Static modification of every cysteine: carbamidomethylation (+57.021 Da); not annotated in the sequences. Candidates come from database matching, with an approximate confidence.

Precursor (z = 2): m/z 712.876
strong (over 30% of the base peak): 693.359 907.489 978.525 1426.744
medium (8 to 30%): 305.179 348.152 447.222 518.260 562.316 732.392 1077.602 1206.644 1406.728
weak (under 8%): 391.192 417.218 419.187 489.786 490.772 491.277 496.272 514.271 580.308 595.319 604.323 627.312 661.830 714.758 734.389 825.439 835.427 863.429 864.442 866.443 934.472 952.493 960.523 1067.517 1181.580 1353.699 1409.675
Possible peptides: {"AFEVAK(+86.04)MASVTGK": "90%"}
Modifications: hydroxyisobutyrylation on K6
Monoisotopic mass: 1423.7381 Da
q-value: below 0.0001
Neutral mass: 1423.737 Da
Fragment ions: 305.179 y3 | 348.152 b3 | 417.218 int. AK(+86.04)M | 447.222 b4 | 491.277 y5 | 518.260 b5 | 562.316 y6 | 595.319 y11-NH3(2+) | 693.359 y7 | 732.392 b6 | 863.429 b7 | 907.489 y8 | 934.472 b8 | 960.523 y9-H2O | 978.525 y9 | 1077.602 y10 | 1206.644 y11 | 1353.699 y12

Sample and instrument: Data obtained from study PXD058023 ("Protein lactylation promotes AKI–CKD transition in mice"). The specimen is from Mus musculus. Conditions of this sample: material: kidney. The peptides come from proteins digested with trypsin. Measured on timsTOF Pro. Fragment m/z values are singly charged equivalents where a charge could be assigned, and as recorded otherwise.